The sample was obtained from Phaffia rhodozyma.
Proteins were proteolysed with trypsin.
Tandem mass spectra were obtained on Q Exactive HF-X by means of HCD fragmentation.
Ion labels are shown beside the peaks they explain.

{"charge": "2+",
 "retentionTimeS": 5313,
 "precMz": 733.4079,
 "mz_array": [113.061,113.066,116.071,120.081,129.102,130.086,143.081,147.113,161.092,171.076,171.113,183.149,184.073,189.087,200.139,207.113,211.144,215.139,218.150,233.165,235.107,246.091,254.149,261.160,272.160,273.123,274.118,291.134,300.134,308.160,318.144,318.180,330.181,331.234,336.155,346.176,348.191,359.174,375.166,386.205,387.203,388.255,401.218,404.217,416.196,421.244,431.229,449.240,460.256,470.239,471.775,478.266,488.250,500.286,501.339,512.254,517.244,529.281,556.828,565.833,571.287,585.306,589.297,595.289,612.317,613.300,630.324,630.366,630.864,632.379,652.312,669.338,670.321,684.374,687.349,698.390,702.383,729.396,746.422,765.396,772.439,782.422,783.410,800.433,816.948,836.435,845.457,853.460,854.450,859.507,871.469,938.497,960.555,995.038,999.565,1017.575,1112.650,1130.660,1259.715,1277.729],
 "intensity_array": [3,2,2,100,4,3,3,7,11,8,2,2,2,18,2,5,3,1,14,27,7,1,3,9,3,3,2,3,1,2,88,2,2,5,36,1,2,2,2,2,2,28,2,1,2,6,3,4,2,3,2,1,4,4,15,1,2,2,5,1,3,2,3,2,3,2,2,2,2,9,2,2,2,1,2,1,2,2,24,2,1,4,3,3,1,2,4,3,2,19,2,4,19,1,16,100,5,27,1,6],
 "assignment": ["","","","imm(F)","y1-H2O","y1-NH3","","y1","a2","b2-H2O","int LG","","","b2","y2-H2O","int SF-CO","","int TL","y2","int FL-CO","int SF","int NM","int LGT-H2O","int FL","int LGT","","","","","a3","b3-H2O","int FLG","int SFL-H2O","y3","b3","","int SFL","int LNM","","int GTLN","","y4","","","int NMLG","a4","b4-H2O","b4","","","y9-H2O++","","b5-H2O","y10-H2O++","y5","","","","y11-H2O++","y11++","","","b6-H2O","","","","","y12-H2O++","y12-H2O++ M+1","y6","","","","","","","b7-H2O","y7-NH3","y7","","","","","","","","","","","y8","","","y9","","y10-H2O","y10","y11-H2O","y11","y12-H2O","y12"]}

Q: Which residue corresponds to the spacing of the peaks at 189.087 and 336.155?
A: Measured gap 147.068 versus residue mass 147.068: a match to phenylalanine (F).

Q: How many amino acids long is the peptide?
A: 14 residues long.

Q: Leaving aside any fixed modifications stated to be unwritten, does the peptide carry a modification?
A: No, nothing to report.

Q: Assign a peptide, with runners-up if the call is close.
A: TSFLGTLNMLGLAK, 99%